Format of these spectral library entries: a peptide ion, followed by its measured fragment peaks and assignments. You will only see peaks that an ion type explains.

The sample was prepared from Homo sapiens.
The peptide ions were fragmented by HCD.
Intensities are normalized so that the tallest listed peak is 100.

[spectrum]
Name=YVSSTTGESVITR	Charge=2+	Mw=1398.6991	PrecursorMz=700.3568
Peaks
#1 136.0759 : 72 <Imm-Y>
#2 175.1192 : 12 <y_1+>
#3 187.1078 : 3 <internal-VS>
#4 235.1443 : 100 <a_2+>
#5 263.1393 : 35 <b_2+>
#6 276.1671 : 5 <y_2+>
#7 332.1609 : 3 <b_3-H2O+>
#8 350.1711 : 8 <b_3+>
#9 389.2513 : 5 <y_3+>
#10 473.2546 : 4 <y_9-H2O++>
#11 488.3195 : 3 <y_4+>
#12 575.3513 : 12 <y_5+>
#13 704.3945 : 6 <y_6+>
#14 761.4155 : 27 <y_7+>
#15 862.4634 : 28 <y_8+>
#16 963.5109 : 18 <y_9+>
#17 1050.5435 : 19 <y_10+>
#18 1119.5654 : 6 <y_11-H2O+>
#19 1137.5752 : 87 <y_11+>
#20 1236.6461 : 4 <y_12+>
Probability: 99%